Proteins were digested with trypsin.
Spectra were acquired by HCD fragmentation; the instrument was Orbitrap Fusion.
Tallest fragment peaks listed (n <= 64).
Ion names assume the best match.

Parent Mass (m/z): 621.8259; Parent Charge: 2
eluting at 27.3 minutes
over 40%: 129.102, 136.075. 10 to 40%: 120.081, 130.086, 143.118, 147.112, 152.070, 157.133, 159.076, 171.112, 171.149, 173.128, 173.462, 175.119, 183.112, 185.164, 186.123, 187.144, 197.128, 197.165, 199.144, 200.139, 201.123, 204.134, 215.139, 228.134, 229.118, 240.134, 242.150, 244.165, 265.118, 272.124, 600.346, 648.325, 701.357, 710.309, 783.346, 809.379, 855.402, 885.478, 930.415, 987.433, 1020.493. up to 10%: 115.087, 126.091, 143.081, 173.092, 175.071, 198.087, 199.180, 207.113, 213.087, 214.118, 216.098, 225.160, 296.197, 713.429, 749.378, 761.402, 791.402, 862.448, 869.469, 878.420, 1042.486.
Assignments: a(2) = 115.087, b(2) = 143.081, y(1) = 175.119, y(6) = 600.346, y(7) = 713.429, y(9) = 885.478
Possible sequences:
* AAGSAGDITGGLPR 0.90
PTMs: none; Chemical formula: C51H87N17O19; Calculated mass: 1241.6364 Da; Share of listed intensity explained: 8%; Bonds covered: 5 of 13; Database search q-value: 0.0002; Observed mass: 1241.637 Da; Stretches of unproven order: G3-A5, G6-D7, T9-P13